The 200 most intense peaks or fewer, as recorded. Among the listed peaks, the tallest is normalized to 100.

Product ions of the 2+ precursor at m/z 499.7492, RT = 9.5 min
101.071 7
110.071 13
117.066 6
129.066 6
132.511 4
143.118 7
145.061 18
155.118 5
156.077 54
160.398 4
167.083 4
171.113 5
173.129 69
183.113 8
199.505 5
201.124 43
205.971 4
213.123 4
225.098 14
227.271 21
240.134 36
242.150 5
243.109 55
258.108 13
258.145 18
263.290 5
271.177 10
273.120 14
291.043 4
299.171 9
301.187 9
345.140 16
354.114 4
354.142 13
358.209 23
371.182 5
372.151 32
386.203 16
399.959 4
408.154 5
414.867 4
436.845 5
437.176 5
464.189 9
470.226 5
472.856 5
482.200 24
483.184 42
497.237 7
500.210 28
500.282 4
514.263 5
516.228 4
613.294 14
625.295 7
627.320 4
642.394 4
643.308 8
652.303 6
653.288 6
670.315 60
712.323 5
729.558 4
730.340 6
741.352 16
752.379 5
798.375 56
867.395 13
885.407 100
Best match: ISGAGIQESH (confidence 99%)
PTMs: none; Chemical formula: C41H67N13O16; Calculated monoisotopic mass: 997.4829 Da; Precursor error: +1.0 ppm; Backbone bonds with an ion: 8 of 9; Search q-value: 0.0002; Stretches of unproven order: I6-Q7
Identified fragments: imm. Q at 101.071, imm. H at 110.071, int. SG-CO at 117.066, int. GA at 129.066, int. GI-CO at 143.118, int. SG at 145.061, y(1) at 156.077, int. GI at 171.113, a(2) at 173.129, b(2)-H2O at 183.113, b(2) at 201.124, y(2)-H2O at 225.098, b(3)-H2O at 240.134, int. IQ at 242.150, y(2) at 243.109, int. QE at 258.108, b(3) at 258.145, int. SGAG at 273.120, int. GIQ at 299.171, int. QES at 345.140, y(3)-H2O at 354.142, a(5) at 358.209, y(7)++ at 371.182, y(3) at 372.151, b(5) at 386.203, y(4)-H2O at 482.200, y(4)-NH3 at 483.184, y(5) at 613.294, y(6)-H2O at 652.303, y(6)-NH3 at 653.288, y(6) at 670.315, y(7) at 741.352, y(8) at 798.375, y(9)-H2O at 867.395, y(9) at 885.407

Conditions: Proteins were proteolysed with trypsin. Fragment ions were generated by HCD.